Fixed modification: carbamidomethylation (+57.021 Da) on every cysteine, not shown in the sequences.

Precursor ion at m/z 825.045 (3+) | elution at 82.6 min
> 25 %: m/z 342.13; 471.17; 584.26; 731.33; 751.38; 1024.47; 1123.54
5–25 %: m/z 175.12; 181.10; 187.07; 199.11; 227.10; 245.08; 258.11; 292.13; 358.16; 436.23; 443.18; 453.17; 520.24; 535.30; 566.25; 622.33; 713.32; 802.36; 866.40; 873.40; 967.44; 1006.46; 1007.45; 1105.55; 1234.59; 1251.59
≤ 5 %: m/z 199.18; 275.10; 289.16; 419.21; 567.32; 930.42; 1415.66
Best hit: (+26)-EADELFAAGEYQVGTDESVFNR
How sure: probable, 90%
Modifications: an acetaldehyde adduct on the N-terminus; Calculated monoisotopic mass: 2472.1081 Da; Explained intensity: 94%; Bonds covered: 19 of 21; From protein: Annexin (DPMN_098065, A0A9D4R6A9); Neutral mass: 2472.113 Da
Fragment ions:
* 175.12 = y1
* 187.07 = int(AD)
* 199.11 = a2
* 227.10 = b2
* 245.08 = int(DE)
* 258.11 = int(AGE)
* 289.16 = y2
* 292.13 = int(YQ)
* 342.13 = b3
* 358.16 = int(DEL)
* 419.21 = y3-NH3
* 436.23 = y3
* 443.18 = a4
* 453.17 = b4-H2O
* 471.17 = b4
* 520.24 = int(EYQV)
* 535.30 = y4
* 566.25 = b5-H2O
* 584.26 = b5
* 622.33 = y5
* 713.32 = b6-H2O
* 731.33 = b6
* 751.38 = y6
* 802.36 = b7
* 866.40 = y7
* 873.40 = b8
* 930.42 = b9
* 967.44 = y8
* 1006.46 = y9-H2O
* 1007.45 = y9-NH3
* 1024.47 = y9
* 1123.54 = y10
* 1251.59 = y11

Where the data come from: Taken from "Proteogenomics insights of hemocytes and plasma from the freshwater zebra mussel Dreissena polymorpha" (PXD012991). The sample was obtained from Dreissena polymorpha. The protease here was trypsin. Mass spectrometer: Q Exactive.